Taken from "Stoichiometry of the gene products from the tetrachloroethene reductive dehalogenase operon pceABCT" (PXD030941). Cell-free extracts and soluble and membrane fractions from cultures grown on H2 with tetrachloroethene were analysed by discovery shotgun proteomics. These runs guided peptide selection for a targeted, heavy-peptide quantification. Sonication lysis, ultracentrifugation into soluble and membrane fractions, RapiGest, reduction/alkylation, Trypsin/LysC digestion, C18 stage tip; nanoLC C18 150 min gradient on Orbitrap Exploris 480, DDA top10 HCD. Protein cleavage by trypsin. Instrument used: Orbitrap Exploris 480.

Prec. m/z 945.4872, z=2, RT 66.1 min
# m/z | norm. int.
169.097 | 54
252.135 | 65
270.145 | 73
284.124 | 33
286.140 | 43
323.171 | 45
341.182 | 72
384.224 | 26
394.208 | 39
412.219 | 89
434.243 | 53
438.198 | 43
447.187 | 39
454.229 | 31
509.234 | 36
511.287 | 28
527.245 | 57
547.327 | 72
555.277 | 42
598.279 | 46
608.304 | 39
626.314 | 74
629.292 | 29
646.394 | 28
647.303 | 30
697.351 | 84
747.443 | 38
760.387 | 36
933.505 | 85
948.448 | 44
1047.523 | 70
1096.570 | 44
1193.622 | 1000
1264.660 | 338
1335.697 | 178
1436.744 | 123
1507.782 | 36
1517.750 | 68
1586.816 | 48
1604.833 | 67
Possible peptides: {"VADPATAAPYGETVLGMVK": 0.99}
Mods: none
Chemical formula: C84H136N20O27S
Calculated mass: 1888.9605 Da
Mass error: -0.3 ppm
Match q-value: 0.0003
Order taken from the database: V1-D3, G11-E12, G16-K19
Explained peaks: 169.097 [int. PA] | 252.135 [int. PAT-H2O] | 270.145 [int. PAT] | 284.124 [int. ADP] | 286.140 [b_3] | 341.182 [int. PATA] | 412.219 [int. PATAA] | 434.243 [y_4] | 447.187 [int. PYGE] | 454.229 [b_5] | 547.327 [y_5] | 555.277 [b_6] | 608.304 [b_7-H2O] | 626.314 [b_7] | 646.394 [y_6] | 647.303 [int. PYGETV] | 697.351 [b_8] | 747.443 [y_7] | 933.505 [y_9] | 1096.570 [y_10] | 1193.622 [y_11] | 1264.660 [y_12] | 1335.697 [y_13] | 1436.744 [y_14] | 1507.782 [y_15] | 1586.816 [y_16-H2O] | 1604.833 [y_16]